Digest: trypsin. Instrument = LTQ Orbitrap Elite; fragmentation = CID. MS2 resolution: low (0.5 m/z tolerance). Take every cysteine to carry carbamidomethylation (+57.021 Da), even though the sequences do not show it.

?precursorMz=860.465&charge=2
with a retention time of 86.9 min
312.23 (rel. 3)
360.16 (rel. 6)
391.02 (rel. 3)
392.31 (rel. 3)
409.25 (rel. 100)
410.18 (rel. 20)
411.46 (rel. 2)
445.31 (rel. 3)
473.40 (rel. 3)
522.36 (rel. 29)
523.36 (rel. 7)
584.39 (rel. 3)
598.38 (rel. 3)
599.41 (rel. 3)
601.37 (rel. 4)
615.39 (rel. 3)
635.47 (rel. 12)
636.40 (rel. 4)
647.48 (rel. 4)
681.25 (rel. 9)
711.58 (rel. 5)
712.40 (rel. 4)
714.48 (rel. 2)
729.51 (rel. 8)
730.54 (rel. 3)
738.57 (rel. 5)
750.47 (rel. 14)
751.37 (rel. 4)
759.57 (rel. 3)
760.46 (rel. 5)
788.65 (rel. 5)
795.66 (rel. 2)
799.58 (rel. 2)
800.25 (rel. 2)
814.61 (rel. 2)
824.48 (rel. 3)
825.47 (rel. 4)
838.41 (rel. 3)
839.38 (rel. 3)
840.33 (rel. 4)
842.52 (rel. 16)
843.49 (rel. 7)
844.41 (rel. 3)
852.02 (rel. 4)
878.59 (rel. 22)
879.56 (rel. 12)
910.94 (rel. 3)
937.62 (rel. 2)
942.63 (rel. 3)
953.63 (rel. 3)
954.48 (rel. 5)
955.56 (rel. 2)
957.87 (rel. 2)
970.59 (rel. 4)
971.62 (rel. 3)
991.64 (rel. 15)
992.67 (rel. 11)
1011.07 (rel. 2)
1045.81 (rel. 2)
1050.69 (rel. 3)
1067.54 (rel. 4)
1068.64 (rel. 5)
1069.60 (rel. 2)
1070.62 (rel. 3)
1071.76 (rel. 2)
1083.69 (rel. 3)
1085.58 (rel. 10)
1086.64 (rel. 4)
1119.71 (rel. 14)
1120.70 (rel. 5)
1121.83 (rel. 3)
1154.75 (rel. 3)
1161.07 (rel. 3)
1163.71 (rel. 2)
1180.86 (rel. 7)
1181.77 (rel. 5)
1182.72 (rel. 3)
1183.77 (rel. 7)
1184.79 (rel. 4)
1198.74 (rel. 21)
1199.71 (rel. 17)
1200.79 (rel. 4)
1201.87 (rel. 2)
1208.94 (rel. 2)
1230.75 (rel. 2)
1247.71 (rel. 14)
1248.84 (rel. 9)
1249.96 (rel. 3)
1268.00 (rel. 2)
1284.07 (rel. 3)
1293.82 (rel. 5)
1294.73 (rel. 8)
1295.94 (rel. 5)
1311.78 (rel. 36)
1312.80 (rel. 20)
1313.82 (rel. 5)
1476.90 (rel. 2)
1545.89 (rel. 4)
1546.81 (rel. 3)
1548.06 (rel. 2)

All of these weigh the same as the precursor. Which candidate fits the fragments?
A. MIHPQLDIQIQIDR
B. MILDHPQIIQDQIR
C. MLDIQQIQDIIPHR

It is C, MLDIQQIQDIIPHR. Matched fragment ions of the b and y series: 2 for A, 4 for B and 21 for C.

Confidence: very high, 99%
Ion assignments: y3 (409.25) | b11 (1311.78) | y4 (522.36) | y7 (878.59) | b10 (1198.74) | y3 iso1 (410.18) | b11 iso1 (1312.80) | b10 iso1 (1199.71) | b7 (842.52) | y8 (991.64) | y6 (750.47) | y9 (1119.71) | y10 (1247.71) | y7 iso1 (879.56) | y5 (635.47) | y8 iso1 (992.67) | b9 (1085.58) | y11²⁺ (681.25) | y10 iso1 (1248.84) | b11-NH3 (1294.73) | b6 (729.51) | b7 iso1 (843.49) | y4 iso1 (523.36) | b3 (360.16) | y9 iso1 (1120.70) | b11-H2O (1293.82) | b9-NH3 (1068.64) | y5 iso1 (636.40) | y6 iso1 (751.37) | b9-H2O (1067.54) | b9 iso1 (1086.64) | b13 (1545.89) | b5 (601.37) | b7-NH3 (825.47) | b8 (970.59) | a4 (445.31) | b13 iso1 (1546.81) | b7-H2O (824.48) | y3-NH3 (392.31) | b8-NH3 (953.63) | b4 (473.40) | b5-NH3 (584.39) | b6 iso1 (730.54) | y2 (312.23) | y10-NH3 (1230.75) | b9-NH3 iso1 (1069.60)